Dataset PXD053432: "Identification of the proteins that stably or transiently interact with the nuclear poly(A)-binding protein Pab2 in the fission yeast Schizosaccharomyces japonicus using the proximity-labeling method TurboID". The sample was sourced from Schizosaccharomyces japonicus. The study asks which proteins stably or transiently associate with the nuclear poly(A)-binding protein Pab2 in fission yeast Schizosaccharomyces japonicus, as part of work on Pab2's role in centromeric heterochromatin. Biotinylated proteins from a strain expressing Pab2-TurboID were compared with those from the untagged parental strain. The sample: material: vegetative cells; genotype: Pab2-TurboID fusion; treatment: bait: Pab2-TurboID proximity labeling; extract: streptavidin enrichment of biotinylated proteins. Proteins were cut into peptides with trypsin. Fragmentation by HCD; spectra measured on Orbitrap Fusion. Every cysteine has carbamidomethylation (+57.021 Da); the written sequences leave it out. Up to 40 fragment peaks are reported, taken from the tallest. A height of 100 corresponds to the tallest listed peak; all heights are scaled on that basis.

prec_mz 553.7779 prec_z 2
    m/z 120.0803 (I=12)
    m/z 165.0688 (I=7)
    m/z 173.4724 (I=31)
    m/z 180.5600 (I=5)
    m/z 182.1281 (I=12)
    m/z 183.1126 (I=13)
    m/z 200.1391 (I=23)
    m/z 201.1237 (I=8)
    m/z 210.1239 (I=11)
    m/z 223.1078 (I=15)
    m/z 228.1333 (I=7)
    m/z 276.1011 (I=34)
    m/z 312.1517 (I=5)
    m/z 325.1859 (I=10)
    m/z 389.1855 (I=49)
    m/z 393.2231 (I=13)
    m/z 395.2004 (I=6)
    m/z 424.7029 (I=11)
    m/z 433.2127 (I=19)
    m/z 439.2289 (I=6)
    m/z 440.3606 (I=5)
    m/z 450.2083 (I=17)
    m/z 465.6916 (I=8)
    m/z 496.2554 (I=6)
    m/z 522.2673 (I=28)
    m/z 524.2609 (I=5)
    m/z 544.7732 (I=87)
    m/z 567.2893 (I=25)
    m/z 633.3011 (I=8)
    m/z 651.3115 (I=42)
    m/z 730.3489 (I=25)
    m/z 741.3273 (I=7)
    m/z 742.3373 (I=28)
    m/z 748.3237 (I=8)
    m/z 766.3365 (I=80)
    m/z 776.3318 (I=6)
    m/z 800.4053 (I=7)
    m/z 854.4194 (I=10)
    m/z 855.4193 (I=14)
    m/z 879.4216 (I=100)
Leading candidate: QVLDEEFAR (99%)
Monoisotopic mass: 1105.5404 Da
Species: Schizosaccharomyces japonicus
Assignments: 120.0803: imm. F; 200.1391: a2; 210.1239: b2-H2O; 228.1333: b2; 393.2231: y3; 522.2673: y4; 544.7732: precursor-H2O 2+; 633.3011: y5-H2O; 651.3115: y5; 748.3237: y6-H2O; 766.3365: y6; 879.4216: y7